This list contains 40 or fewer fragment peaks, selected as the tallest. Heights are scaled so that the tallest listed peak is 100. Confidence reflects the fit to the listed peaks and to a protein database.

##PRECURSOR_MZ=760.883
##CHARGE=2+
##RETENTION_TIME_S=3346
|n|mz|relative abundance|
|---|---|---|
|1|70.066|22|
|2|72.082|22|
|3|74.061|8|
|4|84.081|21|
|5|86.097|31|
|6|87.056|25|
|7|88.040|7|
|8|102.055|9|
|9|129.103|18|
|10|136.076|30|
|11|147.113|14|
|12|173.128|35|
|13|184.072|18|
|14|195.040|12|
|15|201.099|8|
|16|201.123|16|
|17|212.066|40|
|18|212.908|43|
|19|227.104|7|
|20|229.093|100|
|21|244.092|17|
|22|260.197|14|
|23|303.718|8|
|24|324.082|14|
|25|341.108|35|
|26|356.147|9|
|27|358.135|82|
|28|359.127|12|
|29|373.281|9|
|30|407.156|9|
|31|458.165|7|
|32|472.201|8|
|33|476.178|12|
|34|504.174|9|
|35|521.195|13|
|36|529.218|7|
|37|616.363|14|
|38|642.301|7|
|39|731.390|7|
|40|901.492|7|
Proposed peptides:
- NNEYVGIDQDILK (very strong)
Backbone bonds with an ion: 9 of 12
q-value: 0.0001
Taxon: Fructobacillus tropaeoli
Precursor neutral mass: 1519.751 Da
Residues the ladder does not order: G6-I7, Q9-D10
Fragment matches: 72.08 [immonium V], 84.08 [immonium K-NH3], 86.10 [immonium L/I], 87.06 [a(1)+], 88.04 [immonium D], 102.06 [immonium E], 129.10 [y(1)-H2O+], 136.08 [immonium Y], 147.11 [y(1)+], 201.10 [a(2)+], 212.07 [b(2)-NH3+], 229.09 [b(2)+], 244.09 [internal-NE], 260.20 [y(2)+], 341.11 [b(3)-NH3+], 358.14 [b(3)+], 373.28 [y(3)+], 407.16 [internal-NEY], 472.20 [internal-IDQD], 504.17 [b(4)-NH3+], 521.20 [b(4)+], 616.36 [y(5)+], 731.39 [y(6)+], 901.49 [y(8)+]

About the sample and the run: Sample source (organism): Fructobacillus tropaeoli. Recorded for this sample: strain: CRL 2034; material: cell-free extract; medium: MRSf; time: 24 h growth; extract: size-exclusion chromatography selenium peak fraction, trypsin digest. Proteolytic enzyme: trypsin. Instrument and fragmentation method: Q Exactive HF, HCD.